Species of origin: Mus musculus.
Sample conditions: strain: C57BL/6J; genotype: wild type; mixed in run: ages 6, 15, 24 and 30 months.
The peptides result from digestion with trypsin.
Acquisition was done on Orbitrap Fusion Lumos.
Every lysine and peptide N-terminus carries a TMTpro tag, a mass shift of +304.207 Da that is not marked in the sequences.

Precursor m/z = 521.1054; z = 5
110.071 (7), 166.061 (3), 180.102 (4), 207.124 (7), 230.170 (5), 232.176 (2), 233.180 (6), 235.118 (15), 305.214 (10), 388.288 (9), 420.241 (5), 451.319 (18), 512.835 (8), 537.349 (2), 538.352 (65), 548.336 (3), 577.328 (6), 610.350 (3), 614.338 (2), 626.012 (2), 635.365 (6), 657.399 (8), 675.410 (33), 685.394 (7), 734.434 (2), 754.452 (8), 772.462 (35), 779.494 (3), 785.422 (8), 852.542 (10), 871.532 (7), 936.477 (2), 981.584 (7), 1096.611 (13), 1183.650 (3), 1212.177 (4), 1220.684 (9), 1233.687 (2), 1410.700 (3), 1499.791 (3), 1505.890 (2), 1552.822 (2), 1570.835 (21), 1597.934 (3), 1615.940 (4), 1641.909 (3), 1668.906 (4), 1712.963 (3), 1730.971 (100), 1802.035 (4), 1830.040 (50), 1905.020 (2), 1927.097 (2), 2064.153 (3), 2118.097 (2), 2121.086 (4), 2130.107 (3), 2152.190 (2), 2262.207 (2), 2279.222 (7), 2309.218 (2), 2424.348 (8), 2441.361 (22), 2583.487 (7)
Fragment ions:
- immonium H, 110.071
- int. PH-CO, 207.124
- int. PH, 235.118
- intact tag, 305.214
- b1, 420.241
- y1, 451.319
- y2, 538.352
- int. KD, 548.336
- int. DSK, 635.365
- y3-H2O, 657.399
- y3, 675.410
- int. SKDV, 734.434
- y4-H2O, 754.452
- y4, 772.462
- b2, 852.542
- y5, 871.532
- b3, 981.584
- b4, 1096.611
- b5, 1183.650
- y8, 1505.890
- b6-H2O, 1597.934
- b6, 1615.940
- b7-H2O, 1712.963
- b7, 1730.971
- a8, 1802.035
- b8, 1830.040
- b9, 1927.097
- b10, 2064.153
Best hit: DKEDSKDVPHSK
Certainty: confident, 99%
Also possible: -
Chemical formula: C89[13C]28H193N21[15N]8O35
Calculated mass: 2600.4916 Da
Precursor mass error: -0.4 ppm
Cleavages seen: 11 of 11
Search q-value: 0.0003
Source protein: Triadin (Trdn, E9Q9K5)
Residues: 620-631
Neutral mass: 2600.491 Da